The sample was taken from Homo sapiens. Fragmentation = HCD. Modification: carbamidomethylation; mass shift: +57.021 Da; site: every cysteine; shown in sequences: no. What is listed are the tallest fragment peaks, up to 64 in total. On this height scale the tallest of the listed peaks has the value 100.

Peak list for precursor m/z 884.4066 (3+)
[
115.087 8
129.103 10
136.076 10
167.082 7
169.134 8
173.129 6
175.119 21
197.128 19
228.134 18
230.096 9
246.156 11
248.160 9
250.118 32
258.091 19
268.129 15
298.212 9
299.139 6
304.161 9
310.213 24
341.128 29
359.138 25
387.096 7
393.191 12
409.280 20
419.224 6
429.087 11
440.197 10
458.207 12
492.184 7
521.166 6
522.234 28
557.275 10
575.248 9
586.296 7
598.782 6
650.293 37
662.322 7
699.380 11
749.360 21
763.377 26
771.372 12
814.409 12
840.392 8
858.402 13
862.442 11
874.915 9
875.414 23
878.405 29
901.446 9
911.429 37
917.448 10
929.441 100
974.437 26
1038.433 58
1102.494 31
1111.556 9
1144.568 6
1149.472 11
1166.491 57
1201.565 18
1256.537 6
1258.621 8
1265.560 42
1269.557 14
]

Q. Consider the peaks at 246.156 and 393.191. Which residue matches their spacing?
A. Taking the difference yields 147.035, in agreement with methionine (M) with oxidation, residue mass 147.035.

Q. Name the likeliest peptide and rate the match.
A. PVLVSCDSAPCTVVQCDLQEM[Oxidation]AR 99%

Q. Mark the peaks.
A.
y_1: 175.119
y_2: 246.156
y_3: 393.191
y_4: 522.234
y_5: 650.293
y_6: 763.377
y_7: 878.405
y_8: 1038.433
y_9: 1166.491
y_10: 1265.560
b_2: 197.128
b_3: 310.213
b_4: 409.280
b_7: 771.372
b_8: 858.402
b_9: 929.441
y_5-CH4SO: 586.296
y_6-CH4SO: 699.380
y_7-CH4SO: 814.409
y_8-CH4SO: 974.437
y_9-CH4SO: 1102.494
y_9-NH3: 1149.472
y_10-CH4SO: 1201.565
b_8-H2O: 840.392
b_9-H2O: 911.429
b_12-H2O: 1269.557
a_2: 169.134
a_9: 901.446
VQ internal: 228.134
PC-CO internal: 230.096
PC internal: 258.091
PCT-H2O internal: 341.128
PCT internal: 359.138
PCTV internal: 458.207
PCTVV internal: 557.275

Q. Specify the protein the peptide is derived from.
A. Integrin alpha-IIb (ITGA2B, P08514), residues 906 to 928.

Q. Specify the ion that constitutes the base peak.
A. m/z 929.441 is identified as b_9, representing the first 9 residues (PVLVSCDSA), charge 1+.